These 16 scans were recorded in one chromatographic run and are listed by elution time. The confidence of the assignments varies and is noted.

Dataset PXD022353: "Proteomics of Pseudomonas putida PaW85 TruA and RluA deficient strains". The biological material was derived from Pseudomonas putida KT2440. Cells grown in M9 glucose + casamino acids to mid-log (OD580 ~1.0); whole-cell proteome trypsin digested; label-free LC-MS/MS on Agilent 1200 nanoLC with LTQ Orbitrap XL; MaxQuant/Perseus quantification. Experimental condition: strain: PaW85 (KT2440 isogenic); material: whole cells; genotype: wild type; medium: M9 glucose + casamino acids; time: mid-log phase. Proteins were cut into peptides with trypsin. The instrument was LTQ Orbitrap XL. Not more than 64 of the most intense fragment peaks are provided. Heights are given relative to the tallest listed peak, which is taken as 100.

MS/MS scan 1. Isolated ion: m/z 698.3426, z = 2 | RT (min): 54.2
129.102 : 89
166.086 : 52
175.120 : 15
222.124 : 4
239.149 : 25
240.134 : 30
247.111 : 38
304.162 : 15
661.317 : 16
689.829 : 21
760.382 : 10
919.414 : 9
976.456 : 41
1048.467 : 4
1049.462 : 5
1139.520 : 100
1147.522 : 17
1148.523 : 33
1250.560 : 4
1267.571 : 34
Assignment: KQYSEVVEEER (very strong)
Elemental formula: C59H94N16O23
Measured neutral mass: 1394.671 Da
Identified fragments: 175.120 y1, 239.149 b2-H2O, 240.134 b2-NH3, 304.162 y2, 661.317 y5, 689.829 prec-NH3(2+), 760.382 y6, 976.456 y8, 1139.520 y9, 1250.560 y10-NH3, 1267.571 y10

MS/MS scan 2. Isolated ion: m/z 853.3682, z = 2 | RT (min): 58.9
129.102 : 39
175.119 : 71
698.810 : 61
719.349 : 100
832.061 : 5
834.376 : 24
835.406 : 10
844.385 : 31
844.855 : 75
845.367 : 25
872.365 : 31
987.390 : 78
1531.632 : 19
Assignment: GHDRAYGDDQWTER (strong)
Elemental formula: C71H100N24O26
Measured neutral mass: 1704.722 Da
Identified fragments: 175.119 y1, 698.810 y11(2+), 719.349 y5, 834.376 y6, 844.855 prec-NH3(2+), 872.365 b8, 987.390 b9, 1531.632 b13

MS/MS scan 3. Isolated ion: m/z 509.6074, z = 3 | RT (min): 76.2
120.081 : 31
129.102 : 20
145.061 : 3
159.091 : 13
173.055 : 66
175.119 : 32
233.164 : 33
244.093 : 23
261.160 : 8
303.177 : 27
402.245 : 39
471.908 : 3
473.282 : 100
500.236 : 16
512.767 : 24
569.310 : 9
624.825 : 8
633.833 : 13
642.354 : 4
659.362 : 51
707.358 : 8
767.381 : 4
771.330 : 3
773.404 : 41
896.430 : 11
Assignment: LFEIKENGQHVGR (very strong)
Elemental formula: C67H107N21O20
Measured neutral mass: 1525.800 Da
Identified fragments: 120.081 imm. F, 175.119 y1, 233.164 a2, 261.160 b2, 471.908 y12(3+), 512.767 y9(2+), 569.310 y10(2+), 624.825 y11-H2O(2+), 633.833 y11(2+), 707.358 y12(2+), 767.381 y7, 896.430 y8
Further peaks fit a co-eluting peptide: DGANWAVQR/2 at m/z 508.75, with 173.055 b2, 244.093 b3, 303.177 y2, 402.245 y3, 473.282 y4, 659.362 y5, 773.404 y6

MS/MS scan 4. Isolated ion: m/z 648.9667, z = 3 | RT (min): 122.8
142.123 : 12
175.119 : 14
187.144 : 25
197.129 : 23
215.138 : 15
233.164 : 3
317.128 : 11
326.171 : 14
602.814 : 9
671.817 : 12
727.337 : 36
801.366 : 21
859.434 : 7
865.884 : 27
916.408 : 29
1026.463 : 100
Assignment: LTEMQGMKPSDFNQYR (strong)
Elemental formula: C83H129N23O27S2
Measured neutral mass: 1943.878 Da
Identified fragments: 175.119 y1, 187.144 a2, 197.129 b2-H2O, 215.138 b2, 317.128 internal-MQG, 326.171 b3-H2O, 671.817 y11(2+), 801.366 y13(2+), 865.884 y14(2+), 916.408 y15(2+), 1026.463 y8

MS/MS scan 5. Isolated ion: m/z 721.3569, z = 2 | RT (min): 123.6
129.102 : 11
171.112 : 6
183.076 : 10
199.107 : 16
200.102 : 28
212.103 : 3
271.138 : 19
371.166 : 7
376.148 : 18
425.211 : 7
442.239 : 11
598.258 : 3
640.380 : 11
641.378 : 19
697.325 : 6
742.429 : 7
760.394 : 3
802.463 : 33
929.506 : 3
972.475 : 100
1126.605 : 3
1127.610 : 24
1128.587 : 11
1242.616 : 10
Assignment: AQNGVPDWAQVEK (strong)
Elemental formula: C63H96N18O21
Measured neutral mass: 1440.699 Da
Identified fragments: 129.102 y1-H2O, 183.076 b2-NH3, 200.102 b2, 271.138 internal-NGV, 371.166 b4, 598.258 internal-PDWAQ, 697.325 internal-PDWAQV, 760.394 y6, 972.475 y8, 1242.616 y11

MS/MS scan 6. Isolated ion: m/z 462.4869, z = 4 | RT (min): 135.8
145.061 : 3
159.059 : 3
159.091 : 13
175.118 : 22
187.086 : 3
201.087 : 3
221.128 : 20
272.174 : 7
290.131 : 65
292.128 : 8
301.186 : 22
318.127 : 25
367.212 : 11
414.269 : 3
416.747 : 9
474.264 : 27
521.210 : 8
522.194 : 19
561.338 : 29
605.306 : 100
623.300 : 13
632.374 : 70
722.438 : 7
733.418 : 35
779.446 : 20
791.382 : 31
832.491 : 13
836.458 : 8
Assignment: QHSADVETFVSETIKR (weak)
Measured neutral mass: 1845.918 Da
Identified fragments: 175.118 y1, 367.212 y6(2+), 416.747 y7(2+), 521.210 b5-H2O, 522.194 b5-NH3, 733.418 y6, 832.491 y7

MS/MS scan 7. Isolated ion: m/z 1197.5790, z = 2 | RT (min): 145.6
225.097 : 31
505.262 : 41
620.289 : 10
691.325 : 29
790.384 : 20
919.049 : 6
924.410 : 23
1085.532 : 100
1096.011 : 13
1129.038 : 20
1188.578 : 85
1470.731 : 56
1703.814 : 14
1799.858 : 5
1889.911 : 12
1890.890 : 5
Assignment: HSPSSVNSQPWHFIVADTAEGK (strong)
Elemental formula: C106H156N30O34
Measured neutral mass: 2393.143 Da
Identified fragments: 225.097 b2, 505.262 y5, 620.289 y6, 691.325 y7, 790.384 y8, 924.410 b9, 1085.532 y20(2+), 1096.011 b20(2+), 1129.038 y21(2+), 1188.578 prec-H2O(2+), 1470.731 y13, 1703.814 b15, 1799.858 y16, 1889.911 b17

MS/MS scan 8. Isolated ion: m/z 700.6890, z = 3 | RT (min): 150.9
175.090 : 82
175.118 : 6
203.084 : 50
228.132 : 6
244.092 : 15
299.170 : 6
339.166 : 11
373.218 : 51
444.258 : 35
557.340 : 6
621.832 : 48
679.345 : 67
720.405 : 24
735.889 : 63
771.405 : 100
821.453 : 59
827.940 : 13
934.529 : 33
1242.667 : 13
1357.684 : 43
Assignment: AMENLAIDGGGHLTYLAPTR (very strong)
Elemental formula: C91H146N26O29S
Measured neutral mass: 2099.045 Da
Identified fragments: 175.090 a2, 175.118 y1, 203.084 b2, 228.132 internal-NL, 244.092 internal-EN, 299.170 internal-NLA, 373.218 y3, 444.258 y4, 557.340 y5, 621.832 y12(2+), 679.345 y13(2+), 720.405 y6, 735.889 y14(2+), 771.405 y15(2+), 821.453 y7, 827.940 y16(2+), 934.529 y8, 1242.667 y12, 1357.684 y13

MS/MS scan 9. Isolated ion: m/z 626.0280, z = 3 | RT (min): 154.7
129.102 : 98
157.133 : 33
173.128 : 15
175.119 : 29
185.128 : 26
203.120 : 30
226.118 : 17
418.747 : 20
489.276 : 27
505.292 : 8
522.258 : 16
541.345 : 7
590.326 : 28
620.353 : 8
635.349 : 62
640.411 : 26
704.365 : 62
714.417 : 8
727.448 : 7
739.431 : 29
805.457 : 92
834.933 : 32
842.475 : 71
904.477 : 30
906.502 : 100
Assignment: RALISVSDKTGILEFAR (very strong)
Elemental formula: C83H142N24O25
Measured neutral mass: 1875.062 Da
Identified fragments: 157.133 internal-AL-CO, 175.119 y1, 185.128 internal-AL, 541.345 b5, 620.353 prec-NH3(3+), 635.349 y5, 640.411 b6, 727.448 b7, 805.457 y7, 842.475 b8, 906.502 y8

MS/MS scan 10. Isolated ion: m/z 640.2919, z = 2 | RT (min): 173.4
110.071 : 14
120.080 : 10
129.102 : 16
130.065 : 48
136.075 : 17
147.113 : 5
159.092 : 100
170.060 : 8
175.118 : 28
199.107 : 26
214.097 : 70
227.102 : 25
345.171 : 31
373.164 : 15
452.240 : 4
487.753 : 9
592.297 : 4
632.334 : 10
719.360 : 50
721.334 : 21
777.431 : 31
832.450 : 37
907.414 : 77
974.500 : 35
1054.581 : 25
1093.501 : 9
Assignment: WWWEESTQK (very strong)
Elemental formula: C61H78N14O17
Measured neutral mass: 1278.569 Da
Identified fragments: 129.102 y1-H2O, 147.113 y1, 159.092 imm. W, 345.171 a2, 373.164 b2, 592.297 y5, 721.334 y6, 907.414 y7, 1093.501 y8

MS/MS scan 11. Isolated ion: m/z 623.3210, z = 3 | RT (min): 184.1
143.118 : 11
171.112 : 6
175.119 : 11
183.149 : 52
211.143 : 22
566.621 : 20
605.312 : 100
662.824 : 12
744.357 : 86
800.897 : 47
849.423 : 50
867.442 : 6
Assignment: VAPLYDWRPMSTYIR (very strong)
Elemental formula: C87H130N22O22S
Measured neutral mass: 1866.941 Da
Identified fragments: 143.118 a2, 171.112 b2, 175.119 y1, 183.149 internal-PL-CO, 211.143 internal-PL, 566.621 y13(3+), 605.312 y9(2+), 662.824 y10(2+), 744.357 y11(2+), 800.897 y12(2+), 849.423 y13(2+), 867.442 y7

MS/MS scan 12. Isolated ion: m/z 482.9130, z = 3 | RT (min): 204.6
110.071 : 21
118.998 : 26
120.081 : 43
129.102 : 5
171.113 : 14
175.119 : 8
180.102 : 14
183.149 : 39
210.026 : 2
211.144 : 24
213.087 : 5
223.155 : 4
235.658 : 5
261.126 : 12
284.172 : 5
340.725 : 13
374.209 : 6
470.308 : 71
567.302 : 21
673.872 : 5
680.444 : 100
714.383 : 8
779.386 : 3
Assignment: LM(ox)LFFPDPWHK (very strong)
Elemental formula: C72H99N15O15S
Measured neutral mass: 1445.717 Da
Identified fragments: 110.071 imm. H, 120.081 imm. F, 129.102 y1-H2O, 261.126 b2, 284.172 y2, 374.209 b3, 567.302 y4, 779.386 y6

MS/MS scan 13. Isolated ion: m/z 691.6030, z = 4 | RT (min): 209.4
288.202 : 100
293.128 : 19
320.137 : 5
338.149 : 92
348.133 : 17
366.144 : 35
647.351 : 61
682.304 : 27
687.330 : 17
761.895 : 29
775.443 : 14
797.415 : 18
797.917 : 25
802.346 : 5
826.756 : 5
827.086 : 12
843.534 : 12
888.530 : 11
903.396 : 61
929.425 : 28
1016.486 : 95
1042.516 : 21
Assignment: DAVTDRVDGLQAGADDYLLKPFDLR (strong)
Elemental formula: C121H191N33O41
Measured neutral mass: 2762.383 Da
Identified fragments: 288.202 y2, 647.351 y5, 761.895 y13(2+), 775.443 y6, 797.415 y14(2+), 797.917 y14(2+) iso1, 826.756 y22(3+), 827.086 y22(3+) iso1, 888.530 y7, 929.425 b9, 1042.516 b10

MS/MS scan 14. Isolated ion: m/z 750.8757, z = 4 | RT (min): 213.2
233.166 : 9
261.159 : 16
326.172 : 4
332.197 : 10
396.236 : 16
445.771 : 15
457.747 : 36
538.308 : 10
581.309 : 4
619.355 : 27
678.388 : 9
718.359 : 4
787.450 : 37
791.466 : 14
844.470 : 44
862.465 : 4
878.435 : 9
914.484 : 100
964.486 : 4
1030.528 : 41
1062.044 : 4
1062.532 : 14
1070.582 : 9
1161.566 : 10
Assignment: LFAVMGMQPVGYYDLSSAGVPVHSTAFR (strong)
Elemental formula: C137H206N34O38S2
Measured neutral mass: 2999.474 Da
Identified fragments: 233.166 a2, 261.159 b2, 332.197 b3, 457.747 y8(2+), 581.309 y5, 718.359 y6, 878.435 b8, 914.484 y8, 1062.044 y20(2+), 1070.582 y10

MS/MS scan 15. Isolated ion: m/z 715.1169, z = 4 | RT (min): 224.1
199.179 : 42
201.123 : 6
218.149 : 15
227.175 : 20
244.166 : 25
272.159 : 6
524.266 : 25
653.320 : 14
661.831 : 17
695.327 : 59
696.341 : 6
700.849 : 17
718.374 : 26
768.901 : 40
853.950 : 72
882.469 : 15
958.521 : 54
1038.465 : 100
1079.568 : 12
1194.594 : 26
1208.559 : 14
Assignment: HC(cam)LLNGLDDIGLTLQDSDAIKAFEAK (strong)
Elemental formula: C124H201N33O42S
Measured neutral mass: 2856.438 Da
Identified fragments: 199.179 internal-LL-CO, 201.123 y2-NH3, 218.149 y2, 227.175 internal-LL, 272.159 internal-GLT, 524.266 b4, 653.320 y12-NH3(2+), 661.831 y12(2+), 695.327 b6, 718.374 y13(2+), 768.901 y14(2+), 853.950 y16(2+), 1038.465 b9, 1079.568 y10, 1194.594 y11, 1208.559 b11

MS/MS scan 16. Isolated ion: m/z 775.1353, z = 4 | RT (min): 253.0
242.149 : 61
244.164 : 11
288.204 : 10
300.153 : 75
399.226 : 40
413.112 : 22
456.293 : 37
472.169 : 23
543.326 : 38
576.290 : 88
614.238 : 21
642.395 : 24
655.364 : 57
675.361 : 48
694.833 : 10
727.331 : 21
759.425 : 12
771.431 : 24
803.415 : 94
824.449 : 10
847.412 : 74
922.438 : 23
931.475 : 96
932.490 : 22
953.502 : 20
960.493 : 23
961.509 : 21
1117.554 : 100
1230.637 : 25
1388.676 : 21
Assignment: AEVVLPTGGIWMPDSGDAALWQQVC(cam)QLR (strong)
Elemental formula: C137H213N37O41S2
Measured neutral mass: 3096.512 Da
Identified fragments: 242.149 internal-QL, 288.204 y2, 300.153 b3, 399.226 b4, 472.169 internal-PDSGD, 576.290 y4, 675.361 y5, 803.415 y6, 824.449 b9, 922.438 y16(2+), 931.475 y7, 1117.554 y8, 1230.637 y9